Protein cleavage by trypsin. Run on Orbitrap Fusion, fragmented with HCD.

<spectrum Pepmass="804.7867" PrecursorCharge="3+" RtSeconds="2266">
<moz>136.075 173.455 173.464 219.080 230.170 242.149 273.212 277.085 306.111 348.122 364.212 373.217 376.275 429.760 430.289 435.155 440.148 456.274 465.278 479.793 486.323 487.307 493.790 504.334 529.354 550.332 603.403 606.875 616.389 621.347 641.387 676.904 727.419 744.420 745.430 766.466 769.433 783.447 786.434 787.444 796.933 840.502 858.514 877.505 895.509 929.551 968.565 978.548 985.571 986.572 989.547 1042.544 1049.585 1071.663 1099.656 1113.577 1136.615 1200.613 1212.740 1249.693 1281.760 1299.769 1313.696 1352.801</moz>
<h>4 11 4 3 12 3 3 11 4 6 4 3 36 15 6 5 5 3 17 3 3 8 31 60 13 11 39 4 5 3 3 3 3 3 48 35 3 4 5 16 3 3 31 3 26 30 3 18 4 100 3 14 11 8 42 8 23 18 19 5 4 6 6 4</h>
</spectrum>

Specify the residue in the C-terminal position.
Lysine, symbol K.

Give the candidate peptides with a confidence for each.
[TMT6plex]-SIVSELAGLLSAM[Oxidation]EYVQK[TMT6plex] (near certain)

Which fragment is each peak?
376.275 y1
504.334 y2
603.403 y3
766.466 y4
895.509 y5
1042.544 y6
1113.577 y7
1200.613 y8
1313.696 y9
430.289 b2
529.354 b3
616.389 b4
745.430 b5
858.514 b6
929.551 b7
986.572 b8
1099.656 b9
1212.740 b10
1299.769 b11
486.323 y2-H2O
487.307 y2-NH3
877.505 y5-H2O
978.548 y6-CH4SO
1049.585 y7-CH4SO
1136.615 y8-CH4SO
1249.693 y9-CH4SO
727.419 b5-H2O
840.502 b6-H2O
968.565 b8-H2O
1281.760 b11-H2O
1352.801 b12-H2O
1071.663 a9
219.080 internal AM[Oxidation]
242.149 internal LAG
277.085 internal M[Oxidation]E
306.111 internal SAM[Oxidation]
348.122 internal AM[Oxidation]E
435.155 internal SAM[Oxidation]E
440.148 internal M[Oxidation]EY
136.075 Y immonium
230.170 cleaved tag

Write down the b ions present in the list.
b2, b3, b4, b5, b6, b7, b8, b9, b10 and b11.

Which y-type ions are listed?
y1, y2, y3, y4, y5, y6, y7, y8 and y9.